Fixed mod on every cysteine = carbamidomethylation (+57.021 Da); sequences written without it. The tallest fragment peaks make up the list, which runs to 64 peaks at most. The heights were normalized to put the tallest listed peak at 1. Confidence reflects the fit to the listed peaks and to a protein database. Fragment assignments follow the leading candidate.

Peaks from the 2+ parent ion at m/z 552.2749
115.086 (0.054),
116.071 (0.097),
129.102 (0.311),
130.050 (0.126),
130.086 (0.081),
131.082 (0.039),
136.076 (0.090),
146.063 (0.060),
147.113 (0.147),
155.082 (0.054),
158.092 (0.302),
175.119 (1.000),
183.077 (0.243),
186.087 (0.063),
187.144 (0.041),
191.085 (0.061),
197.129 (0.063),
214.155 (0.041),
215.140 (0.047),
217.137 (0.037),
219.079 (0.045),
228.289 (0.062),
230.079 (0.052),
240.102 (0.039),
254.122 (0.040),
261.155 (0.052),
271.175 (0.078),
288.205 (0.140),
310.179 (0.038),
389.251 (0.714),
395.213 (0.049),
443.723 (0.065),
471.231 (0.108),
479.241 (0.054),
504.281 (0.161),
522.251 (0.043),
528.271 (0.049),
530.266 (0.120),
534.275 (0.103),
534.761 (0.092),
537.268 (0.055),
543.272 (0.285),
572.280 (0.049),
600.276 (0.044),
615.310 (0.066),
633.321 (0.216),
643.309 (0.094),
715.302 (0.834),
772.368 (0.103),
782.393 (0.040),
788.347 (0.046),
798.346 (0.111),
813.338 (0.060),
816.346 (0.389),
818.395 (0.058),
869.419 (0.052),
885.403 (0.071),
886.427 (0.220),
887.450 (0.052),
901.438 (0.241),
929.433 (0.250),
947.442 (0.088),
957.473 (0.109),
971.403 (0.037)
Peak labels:
130.05  b(1)
158.09  y(1)-NH3
175.12  y(1)
183.08  b(2)-H2O
186.09  internal-AN
187.14  internal-TL-CO
197.13  internal-TL-H2O
215.14  internal-TL
271.18  y(2)-NH3
288.21  y(2)
389.25  y(3)
395.21  y(6)^2
443.72  y(7)-NH3^2
471.23  b(4)
479.24  y(8)-NH3^2
504.28  y(4)
543.27  parent-H2O^2
572.28  a(5)
600.28  b(5)
615.31  y(5)-H2O
633.32  y(5)
715.30  b(6)
798.35  b(7)-H2O
816.35  b(7)
901.44  a(8)
929.43  b(8)
957.47  y(8)-NH3
Rank 1: (+42.01)-SANREDTLR
Confidence in the match: 99%
Chemical formula: C43H74N16O18
Theoretical neutral mass: 1102.5367 Da
Intensity explained: 68%
Cleavages seen: 7 of 8
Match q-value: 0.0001
Measured neutral mass: 1102.535 Da
Order taken from the database: A2-N3

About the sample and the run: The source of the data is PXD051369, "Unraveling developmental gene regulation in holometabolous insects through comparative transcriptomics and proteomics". Taxonomy: Bombyx mori. Digestion of the proteins employed trypsin. The instrument was Orbitrap Exploris 480, and the fragmentation method was HCD.